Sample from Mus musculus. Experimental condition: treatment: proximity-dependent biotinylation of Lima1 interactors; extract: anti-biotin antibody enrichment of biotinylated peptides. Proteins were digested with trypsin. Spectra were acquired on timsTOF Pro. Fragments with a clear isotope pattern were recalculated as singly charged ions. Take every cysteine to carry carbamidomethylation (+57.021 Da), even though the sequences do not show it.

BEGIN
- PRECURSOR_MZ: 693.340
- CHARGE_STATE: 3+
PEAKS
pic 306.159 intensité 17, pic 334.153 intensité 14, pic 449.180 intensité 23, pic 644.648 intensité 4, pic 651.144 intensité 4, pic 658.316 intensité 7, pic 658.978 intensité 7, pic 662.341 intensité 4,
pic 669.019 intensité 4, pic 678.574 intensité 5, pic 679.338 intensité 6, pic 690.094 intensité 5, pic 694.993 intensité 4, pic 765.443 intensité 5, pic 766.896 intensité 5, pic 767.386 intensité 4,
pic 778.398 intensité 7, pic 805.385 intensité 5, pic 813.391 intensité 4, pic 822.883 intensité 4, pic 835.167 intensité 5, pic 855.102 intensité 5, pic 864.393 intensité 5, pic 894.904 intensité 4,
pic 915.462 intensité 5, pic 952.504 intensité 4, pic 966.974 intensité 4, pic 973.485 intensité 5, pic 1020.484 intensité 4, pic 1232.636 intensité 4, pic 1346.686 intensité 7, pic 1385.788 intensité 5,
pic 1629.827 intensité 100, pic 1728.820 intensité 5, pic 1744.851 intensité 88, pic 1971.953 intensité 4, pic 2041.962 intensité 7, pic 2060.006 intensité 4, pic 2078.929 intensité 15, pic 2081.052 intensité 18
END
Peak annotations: y7 = 679.338, y8 +V = 778.398, y9 +H = 915.462, y12 +LFG = 1232.636, y13 +N = 1346.686, y15++ +SV = 766.896, y16 +P = 1629.827, y17 +D = 1744.851, b2 +FW = 334.153, b3 +D = 449.180, b15++ = 822.883, b16-NH3 = 1728.820, a2 = 306.159
Best match: FWDPSVNLFGHVGSTTASR
Confidence: near certain, 99%
Alternatives: none found
Modified residues: none
Chemical formula: C94H136N26O28
Theoretical neutral mass: 2077.0017 Da
Matched intensity: 65%
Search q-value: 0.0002
Protein match: Lysine-specific histone demethylase 1A (Kdm1a, Q6ZQ88)
Residues: 671-689
Specificity: one end was not made by the enzyme
Residues the ladder does not order: F1-W2, S5-V6, L8-G10, G13-T15, T16-R19